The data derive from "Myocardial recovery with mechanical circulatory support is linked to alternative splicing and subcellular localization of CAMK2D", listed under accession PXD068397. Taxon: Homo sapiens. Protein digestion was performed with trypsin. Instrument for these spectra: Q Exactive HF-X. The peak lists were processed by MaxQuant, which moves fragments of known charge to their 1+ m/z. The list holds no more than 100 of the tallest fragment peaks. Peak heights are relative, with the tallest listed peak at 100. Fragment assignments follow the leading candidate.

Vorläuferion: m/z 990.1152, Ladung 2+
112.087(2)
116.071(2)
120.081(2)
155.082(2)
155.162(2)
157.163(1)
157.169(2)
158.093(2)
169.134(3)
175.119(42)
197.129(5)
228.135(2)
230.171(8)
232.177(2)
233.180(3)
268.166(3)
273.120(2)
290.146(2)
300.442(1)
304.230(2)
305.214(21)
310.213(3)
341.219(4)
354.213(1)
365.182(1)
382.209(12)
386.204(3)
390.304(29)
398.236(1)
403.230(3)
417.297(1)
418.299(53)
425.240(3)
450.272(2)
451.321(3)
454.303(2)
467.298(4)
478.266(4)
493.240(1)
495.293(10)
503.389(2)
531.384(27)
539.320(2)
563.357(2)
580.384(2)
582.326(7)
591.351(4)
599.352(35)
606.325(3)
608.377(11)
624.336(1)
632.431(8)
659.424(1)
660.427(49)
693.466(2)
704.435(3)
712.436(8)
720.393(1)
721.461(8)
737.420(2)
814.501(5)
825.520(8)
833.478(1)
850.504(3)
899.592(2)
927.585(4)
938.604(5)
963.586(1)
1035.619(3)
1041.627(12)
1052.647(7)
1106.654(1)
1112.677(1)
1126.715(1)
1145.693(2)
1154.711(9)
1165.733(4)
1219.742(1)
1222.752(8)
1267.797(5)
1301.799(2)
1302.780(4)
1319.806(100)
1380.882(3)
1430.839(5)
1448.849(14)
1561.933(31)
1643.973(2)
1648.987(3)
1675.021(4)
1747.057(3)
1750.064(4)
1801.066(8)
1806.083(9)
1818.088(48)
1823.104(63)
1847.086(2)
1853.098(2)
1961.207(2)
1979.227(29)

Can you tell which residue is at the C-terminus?
The residue is arginine (R).

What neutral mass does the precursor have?
The neutral mass is 1978.216 Da, from (m/z − 1.00728) × 2.

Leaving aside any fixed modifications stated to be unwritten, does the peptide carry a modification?
Reportable modification: yes; a TMTpro tag on the N-terminus.

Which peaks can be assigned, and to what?
1319.806: y12; 418.299: b1; 660.427: b3; 175.119: y1; 599.352: y5; 1561.933: y14; 1979.227: precursor; 390.304: a1; 531.384: b2; 305.214: cleaved tag; 1448.849: y13; 382.209: PGLN internal; 1041.627: b7; 608.377: PGLNIL internal; 495.293: PGLNI internal; 1154.711: b8; 1222.752: y11; 632.431: a3; 825.520: y7; 712.436: y6; 1052.647: y9; 582.326: y5-NH3; 938.604: y8; 1267.797: b9; 814.501: b5; 1430.839: y13-H2O; 197.129: PV internal; 927.585: b6; 1302.780: y12-NH3; 1165.733: y10; 341.219: LNI internal; 1035.619: y9-NH3; 169.134: PV-CO internal; 403.230: y3; 386.204: y3-NH3; 1380.882: b10; 268.166: PGL internal; 310.213: IPV internal; 425.240: PVLD internal; 158.093: y1-NH3; 228.135: LN internal; 112.087: imm(R-NH3); 503.389: a2; 290.146: y2; 1301.799: y12-H2O; 454.303: LNIL internal; 155.082: PG internal; 273.120: y2-NH3; 899.592: a6; 1126.715: a8

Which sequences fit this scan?
#1 (+304.21)-ILEPGLNILIPVLDR, secure, 99%

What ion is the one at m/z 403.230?
It is y3 at m/z 403.230: the last 3 residues (LDR), charge 1+.

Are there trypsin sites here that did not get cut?
No missed sites.